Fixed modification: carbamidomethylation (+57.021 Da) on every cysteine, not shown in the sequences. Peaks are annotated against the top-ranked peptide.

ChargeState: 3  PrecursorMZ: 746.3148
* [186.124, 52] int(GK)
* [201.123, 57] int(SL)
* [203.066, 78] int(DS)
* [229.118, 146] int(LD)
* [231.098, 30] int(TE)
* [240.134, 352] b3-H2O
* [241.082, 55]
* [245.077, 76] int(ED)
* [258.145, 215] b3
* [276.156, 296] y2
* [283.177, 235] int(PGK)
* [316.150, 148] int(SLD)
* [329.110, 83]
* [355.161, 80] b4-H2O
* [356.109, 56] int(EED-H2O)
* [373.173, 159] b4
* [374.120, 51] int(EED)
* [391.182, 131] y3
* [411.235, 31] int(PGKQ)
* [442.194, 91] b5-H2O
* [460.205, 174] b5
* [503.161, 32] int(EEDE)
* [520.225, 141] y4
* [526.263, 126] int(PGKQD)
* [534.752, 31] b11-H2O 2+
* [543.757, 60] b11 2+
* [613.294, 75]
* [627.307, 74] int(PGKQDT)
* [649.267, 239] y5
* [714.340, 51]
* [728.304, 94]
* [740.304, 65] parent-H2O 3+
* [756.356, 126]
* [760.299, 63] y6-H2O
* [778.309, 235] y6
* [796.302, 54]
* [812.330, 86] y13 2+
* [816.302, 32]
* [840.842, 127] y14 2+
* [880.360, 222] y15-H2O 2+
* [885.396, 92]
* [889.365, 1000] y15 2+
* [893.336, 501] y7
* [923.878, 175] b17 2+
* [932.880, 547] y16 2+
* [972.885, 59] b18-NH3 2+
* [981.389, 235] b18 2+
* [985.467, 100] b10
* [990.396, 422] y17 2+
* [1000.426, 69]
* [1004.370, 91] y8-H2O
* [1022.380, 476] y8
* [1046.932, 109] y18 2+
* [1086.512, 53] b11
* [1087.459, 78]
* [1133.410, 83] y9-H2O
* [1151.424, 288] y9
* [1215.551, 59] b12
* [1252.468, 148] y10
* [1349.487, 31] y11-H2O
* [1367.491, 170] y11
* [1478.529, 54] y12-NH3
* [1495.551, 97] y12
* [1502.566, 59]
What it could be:
1) GSLDSPGKQDTEEDEEEDEK [firm]
Calculated monoisotopic mass: 2235.9139 Da
Mass error: +3.9 ppm
Matched intensity: 91%
Protein match: Nuclear migration protein nudC (NUDC, Q9Y266)
Residues: 135-154
Measured neutral mass: 2235.923 Da

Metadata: Biological source: Homo sapiens. Experimental condition: run type: fraction series; material: cell lysate tryptic digest; method: 2D SCX-RP UHPLC-MS/MS, short gradients; fraction: SCX 20 mM salt step. Ion dissociation was performed by HCD.